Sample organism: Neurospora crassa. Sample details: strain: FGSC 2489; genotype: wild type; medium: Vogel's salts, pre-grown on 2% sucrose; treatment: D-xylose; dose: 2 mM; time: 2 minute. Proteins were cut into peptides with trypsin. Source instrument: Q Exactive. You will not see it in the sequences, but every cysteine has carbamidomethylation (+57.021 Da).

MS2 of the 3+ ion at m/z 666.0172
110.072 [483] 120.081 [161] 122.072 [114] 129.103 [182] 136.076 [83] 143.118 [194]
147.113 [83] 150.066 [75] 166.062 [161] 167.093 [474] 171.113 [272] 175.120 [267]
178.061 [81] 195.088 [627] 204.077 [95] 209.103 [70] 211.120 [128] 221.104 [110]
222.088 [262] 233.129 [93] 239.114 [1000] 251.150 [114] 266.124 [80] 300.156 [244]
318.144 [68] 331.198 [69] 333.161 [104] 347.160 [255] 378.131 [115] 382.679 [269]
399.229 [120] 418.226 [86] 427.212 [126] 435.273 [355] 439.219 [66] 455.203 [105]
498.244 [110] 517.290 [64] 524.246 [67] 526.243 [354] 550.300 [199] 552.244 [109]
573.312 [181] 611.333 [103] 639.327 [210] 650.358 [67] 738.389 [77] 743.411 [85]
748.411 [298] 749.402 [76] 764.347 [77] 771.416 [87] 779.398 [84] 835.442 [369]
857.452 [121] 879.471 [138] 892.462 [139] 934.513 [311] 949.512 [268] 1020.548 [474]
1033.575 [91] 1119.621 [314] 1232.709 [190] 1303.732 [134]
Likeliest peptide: THPYGHAIVAGIERYPSK
Chance of being right: 99%
PTMs: none
Error: -1.4 ppm
Explained intensity: 47%
Bonds covered: 11 of 17
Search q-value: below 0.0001
Protein match: 60S ribosomal protein L27 (NCU01827, Q1K580)
Order not fixed by the main ion series: T1-H2, P3-Y4, G5-H6, G11-I12, R14-Y15, P16-S17
Peak assignments:
- 110.07: imm(H)
- 129.10: y1-H2O
- 136.08: imm(Y)
- 147.11: y1
- 211.12: a2
- 221.10: b2-H2O
- 239.11: b2
- 266.12: int GHA
- 300.16: int GIE
- 318.14: int PYG
- 331.20: y3
- 347.16: b6++
- 382.68: b7++
- 439.22: b8++
- 455.20: int HPYG
- 526.24: int PYGHA
- 639.33: int PYGHAI
- 650.36: y5
- 749.40: y14++
- 764.35: b7
- 779.40: y6
- 879.47: y16++
- 949.51: y8
- 1020.55: y9
- 1119.62: y10
- 1232.71: y11
- 1303.73: y12